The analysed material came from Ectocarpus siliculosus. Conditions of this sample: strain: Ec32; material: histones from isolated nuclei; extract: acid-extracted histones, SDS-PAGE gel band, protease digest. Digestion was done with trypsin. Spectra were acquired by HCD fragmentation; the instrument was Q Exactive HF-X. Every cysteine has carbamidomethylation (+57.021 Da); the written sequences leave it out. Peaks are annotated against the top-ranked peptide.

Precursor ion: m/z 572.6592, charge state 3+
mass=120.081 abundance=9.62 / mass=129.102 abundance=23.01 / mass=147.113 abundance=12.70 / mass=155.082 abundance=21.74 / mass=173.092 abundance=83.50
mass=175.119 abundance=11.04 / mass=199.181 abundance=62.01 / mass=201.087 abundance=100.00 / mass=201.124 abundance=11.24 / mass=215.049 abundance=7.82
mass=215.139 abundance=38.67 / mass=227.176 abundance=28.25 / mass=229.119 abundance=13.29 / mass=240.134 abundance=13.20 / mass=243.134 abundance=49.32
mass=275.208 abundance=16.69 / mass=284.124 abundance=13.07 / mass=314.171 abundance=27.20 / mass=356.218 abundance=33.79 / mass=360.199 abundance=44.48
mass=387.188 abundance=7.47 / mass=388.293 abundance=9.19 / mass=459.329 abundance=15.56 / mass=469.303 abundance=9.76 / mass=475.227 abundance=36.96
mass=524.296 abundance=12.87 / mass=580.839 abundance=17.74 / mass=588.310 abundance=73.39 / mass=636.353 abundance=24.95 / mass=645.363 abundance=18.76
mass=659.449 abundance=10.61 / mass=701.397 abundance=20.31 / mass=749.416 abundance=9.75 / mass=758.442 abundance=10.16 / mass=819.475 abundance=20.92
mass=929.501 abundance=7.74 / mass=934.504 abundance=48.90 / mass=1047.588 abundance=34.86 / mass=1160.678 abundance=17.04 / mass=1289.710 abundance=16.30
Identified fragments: 147.113 y1 +K, 275.208 y2 +K, 388.293 y3 +L, 459.329 y4 +A, 659.449 y6 +SI, 819.475 y7 +C, 934.504 y8 +D, 1047.588 y9 +L, 524.296 y9(2+), 1160.678 y10 +L, 580.839 y10(2+), 1289.710 y11 +E, 645.363 y11(2+), 758.442 y13(2+) +LI, 201.087 b2 +AE, 314.171 b3 +L, 129.102 y1-18, 636.353 y11-18(2+), 173.092 a2, 199.181 LI-28 internal, 201.124 SI internal, 215.139 EL-28 internal, 227.176 LI internal, 229.119 LD internal, 243.134 EL internal, 356.218 ELI internal, 469.303 LIEL internal
Peptide call: AELIELLDCSIALKK (99%)
Modifications: only the fixed ones | Calculated mass: 1714.9539 Da | Matched intensity: 74% | Cleavages seen: 12 of 14 | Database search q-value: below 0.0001 | Organism: Ectocarpus siliculosus | Order not shown by the fragments: A1-E2, S10-I11